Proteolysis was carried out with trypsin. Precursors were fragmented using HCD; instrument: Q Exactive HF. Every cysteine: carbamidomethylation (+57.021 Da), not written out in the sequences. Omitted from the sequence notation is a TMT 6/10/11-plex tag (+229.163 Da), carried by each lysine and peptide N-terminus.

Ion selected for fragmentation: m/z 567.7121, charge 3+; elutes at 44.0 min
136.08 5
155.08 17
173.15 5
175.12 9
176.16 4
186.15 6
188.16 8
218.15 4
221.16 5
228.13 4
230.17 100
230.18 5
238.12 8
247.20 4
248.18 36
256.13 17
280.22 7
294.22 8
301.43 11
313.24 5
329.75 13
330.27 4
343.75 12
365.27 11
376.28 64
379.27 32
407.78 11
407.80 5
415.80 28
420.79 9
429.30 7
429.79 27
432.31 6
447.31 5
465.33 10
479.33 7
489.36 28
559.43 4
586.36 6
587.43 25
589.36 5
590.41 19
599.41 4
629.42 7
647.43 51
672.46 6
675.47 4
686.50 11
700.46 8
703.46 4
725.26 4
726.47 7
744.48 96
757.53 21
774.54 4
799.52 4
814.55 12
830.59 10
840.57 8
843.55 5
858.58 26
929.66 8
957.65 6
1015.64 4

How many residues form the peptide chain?
Length: 10 residues.

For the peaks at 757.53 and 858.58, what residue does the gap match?
Observed 101.05, residue mass 101.05, matched to threonine (T).

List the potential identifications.
KVATVPGTLK
Estimated confidence: almost certain

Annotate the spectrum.
  155.08 int(PG)
  230.17 intact tag
  238.12 int(PGT-H2O)
  256.13 int(PGT)
  294.22 b1++
  343.75 b2++
  376.28 y1
  379.27 b3++
  420.79 b4-H2O++
  429.79 b4++
  479.33 b5++
  489.36 y2
  559.43 a1
  587.43 b1
  590.41 y3
  629.42 y4-H2O
  647.43 y4
  686.50 b2
  726.47 y5-H2O
  744.48 y5
  757.53 b3
  830.59 a4
  840.57 b4-H2O
  843.55 y6
  858.58 b4
  929.66 a5
  957.65 b5
  1015.64 y8

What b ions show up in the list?
b1, b2, b3, b4 and b5.

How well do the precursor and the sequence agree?
-1.4 ppm, based on a calculated m/z of 567.7129.